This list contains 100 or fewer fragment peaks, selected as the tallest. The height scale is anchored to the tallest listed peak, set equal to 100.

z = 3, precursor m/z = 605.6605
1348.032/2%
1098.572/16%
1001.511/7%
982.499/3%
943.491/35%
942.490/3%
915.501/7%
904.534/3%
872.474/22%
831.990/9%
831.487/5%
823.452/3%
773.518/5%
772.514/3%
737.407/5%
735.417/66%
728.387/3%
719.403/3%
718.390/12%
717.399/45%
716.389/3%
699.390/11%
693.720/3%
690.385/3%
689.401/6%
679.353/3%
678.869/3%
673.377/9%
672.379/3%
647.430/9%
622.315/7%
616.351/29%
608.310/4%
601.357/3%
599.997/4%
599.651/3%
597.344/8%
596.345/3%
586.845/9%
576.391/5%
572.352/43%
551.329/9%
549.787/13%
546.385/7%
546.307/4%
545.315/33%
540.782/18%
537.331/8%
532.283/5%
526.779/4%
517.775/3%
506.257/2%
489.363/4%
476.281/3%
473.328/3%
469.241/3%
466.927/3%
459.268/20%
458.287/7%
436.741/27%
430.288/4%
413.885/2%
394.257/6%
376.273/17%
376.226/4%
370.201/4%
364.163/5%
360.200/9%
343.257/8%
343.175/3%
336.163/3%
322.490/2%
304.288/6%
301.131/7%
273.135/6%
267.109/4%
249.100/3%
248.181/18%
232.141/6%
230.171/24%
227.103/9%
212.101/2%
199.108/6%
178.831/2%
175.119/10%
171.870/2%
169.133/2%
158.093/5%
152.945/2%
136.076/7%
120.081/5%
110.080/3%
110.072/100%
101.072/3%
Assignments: y1 +R (175.119); y2 +G (232.141); y3 +Q (360.200); y4 +V (459.268); y5 +L (572.352); y6 +Y (735.417); y7 +H (872.474); y7^2 (436.741); y8 +E (1001.511); y9 +P (1098.572); y9^2 (549.787); b1 +(+229.16)-L (343.257); b2 +S (430.288); b3 +D (545.315); b4 +A (616.351); b5 +T (717.399); b7 +PE (943.491); b8^2 +H (540.782); b9^2 +Y (622.315); b11^2 +LV (728.387); y1-NH3 (158.093); y3-NH3 (343.175); y6-NH3 (718.390); b5-H2O (699.390); a5 (689.401); a7 (915.501); p-H2O^3 (599.651); TP internal (199.108); PE internal (227.103); EH-H2O internal (249.100); EH internal (267.109); HY-CO internal (273.135); HY internal (301.131); PEH internal (364.163); YLV internal (376.226); imm. Q (101.072); imm. H (110.072); imm. Y (136.076); tag ion (230.171)
Shortlist:
#1 (+229.16)-LSDATPEHYLVQGR	confident, 99%
Modified residues: a TMT 6/10/11-plex tag on the N-terminus
Chemical formula: C77[13C]4H128N21[15N]O25
Share of listed intensity explained: 71%
Bond coverage: 13 of 13
Neutral mass: 1813.960 Da

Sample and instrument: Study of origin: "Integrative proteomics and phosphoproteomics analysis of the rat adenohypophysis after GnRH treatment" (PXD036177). The sample is from Rattus norvegicus. The sample: material: adenohypophysis; multiplexed conditions: negative control and GnRH (gonadorelin) treated. Digestion protease: trypsin. Fragmentation: HCD; instrument: Q Exactive HF.